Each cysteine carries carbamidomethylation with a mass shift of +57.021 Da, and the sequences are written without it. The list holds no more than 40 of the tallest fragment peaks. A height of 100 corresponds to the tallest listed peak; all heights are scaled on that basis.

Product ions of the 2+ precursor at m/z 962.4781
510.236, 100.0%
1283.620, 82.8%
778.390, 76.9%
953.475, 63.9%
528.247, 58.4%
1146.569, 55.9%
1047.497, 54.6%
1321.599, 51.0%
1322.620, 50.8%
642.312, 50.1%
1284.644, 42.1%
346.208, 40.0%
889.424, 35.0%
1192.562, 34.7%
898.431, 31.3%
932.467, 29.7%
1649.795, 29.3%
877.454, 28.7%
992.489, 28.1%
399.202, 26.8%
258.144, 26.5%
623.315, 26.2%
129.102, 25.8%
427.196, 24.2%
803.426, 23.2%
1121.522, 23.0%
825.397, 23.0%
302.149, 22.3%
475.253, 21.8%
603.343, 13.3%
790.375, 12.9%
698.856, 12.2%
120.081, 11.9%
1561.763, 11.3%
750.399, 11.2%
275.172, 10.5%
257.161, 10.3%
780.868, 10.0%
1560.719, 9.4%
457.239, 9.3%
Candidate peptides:
1. [-17.0265]-QPAFTIHVDEAEKEAQK	0.99
Mods: cyclisation to pyroglutamate on the N-terminus
Theoretical neutral mass: 1922.9374 Da
Precursor error: +2.2 ppm
Intensity explained: 89%
Measured neutral mass: 1922.942 Da
Fragment matches: 120.081: Imm-F; 129.102: y1-H2O; 257.161: y2-H2O; 258.144: y2-NH3; 275.172: y2; 346.208: y3; 399.202: a4; 427.196: b4; 457.239: y4-H2O; 475.253: y4; 510.236: b5-H2O; 528.247: b5; 603.343: y5; 623.315: b6-H2O; 642.312: y11^2; 698.856: y12^2; 750.399: a7; 778.390: b7; 780.868: b14-H2O^2; 803.426: y7; 825.397: b15^2; 877.454: b8; 889.424: b16^2; 898.431: y16-NH3^2; 932.467: y8; 953.475: prec-H2O^2; 992.489: b9; 1047.497: y9; 1121.522: b10; 1146.569: y10; 1192.562: b11; 1283.620: y11; 1321.599: b12; 1560.719: b14-H2O; 1649.795: b15

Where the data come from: In terms of species, the sample is from Homo sapiens. The peptides result from digestion with trypsin. MS/MS fragmentation: HCD.